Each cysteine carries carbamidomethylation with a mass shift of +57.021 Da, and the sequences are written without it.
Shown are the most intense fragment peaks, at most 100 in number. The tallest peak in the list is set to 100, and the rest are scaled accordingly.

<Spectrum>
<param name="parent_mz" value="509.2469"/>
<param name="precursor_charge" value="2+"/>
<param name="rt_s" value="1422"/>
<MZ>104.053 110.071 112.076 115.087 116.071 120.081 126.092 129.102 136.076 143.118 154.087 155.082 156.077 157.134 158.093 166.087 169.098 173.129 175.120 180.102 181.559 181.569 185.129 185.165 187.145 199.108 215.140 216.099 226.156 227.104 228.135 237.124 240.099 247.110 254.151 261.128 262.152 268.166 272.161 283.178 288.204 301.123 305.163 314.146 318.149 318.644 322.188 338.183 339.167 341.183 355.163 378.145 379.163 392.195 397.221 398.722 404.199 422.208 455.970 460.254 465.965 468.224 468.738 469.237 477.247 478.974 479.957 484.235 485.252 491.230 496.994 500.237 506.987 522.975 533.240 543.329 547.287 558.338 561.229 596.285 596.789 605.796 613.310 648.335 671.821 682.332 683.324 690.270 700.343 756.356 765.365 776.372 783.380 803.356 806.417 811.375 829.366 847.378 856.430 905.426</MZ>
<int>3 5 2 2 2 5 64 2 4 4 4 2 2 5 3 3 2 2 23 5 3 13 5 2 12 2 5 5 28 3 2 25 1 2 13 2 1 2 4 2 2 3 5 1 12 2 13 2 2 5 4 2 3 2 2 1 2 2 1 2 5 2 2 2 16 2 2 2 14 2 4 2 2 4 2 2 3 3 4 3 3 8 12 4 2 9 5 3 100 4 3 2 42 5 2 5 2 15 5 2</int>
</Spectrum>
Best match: K(ac)M(ox)SQYFR - near certain
PTMs: acetylation on K1 and oxidation on M2
Elemental formula: C45H68N12O13S
Theoretical neutral mass: 1016.4750 Da
Mass error: +4.2 ppm
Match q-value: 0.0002
Protein match: RNA cytidine acetyltransferase (KRE33, P53914)
Position in protein: 919-925
Species: Saccharomyces cerevisiae
Explained peaks: y5 700.343 | Imm-K(ac)-NH3 126.092 | y6-CH4SO 783.380 | y1 175.120 | prec-CH4SO 2+ 477.247 | y6 847.378 | y3 485.252 | b2-CH4SO 254.151 | y2 322.188 | y4 613.310 | b2 318.149 | y5-H2O 682.332 | Imm-F 120.081 | b3-CH4SO 341.183 | y2-NH3 305.163 | a1 143.118 | Imm-Y 136.076 | SQY internal 379.163 | y4-NH3 596.285 | Imm-M 104.053 | y1-NH3 158.093 | b2-NH3 301.123 | prec-H2O 2+ 500.237 | y3-NH3 468.224 | y6-H2O 829.366 | b4 533.240

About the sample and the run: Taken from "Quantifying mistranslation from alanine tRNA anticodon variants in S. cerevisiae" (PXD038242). Source species: Saccharomyces cerevisiae. The digesting enzyme was trypsin. Instrument and fragmentation method: Orbitrap Eclipse, HCD.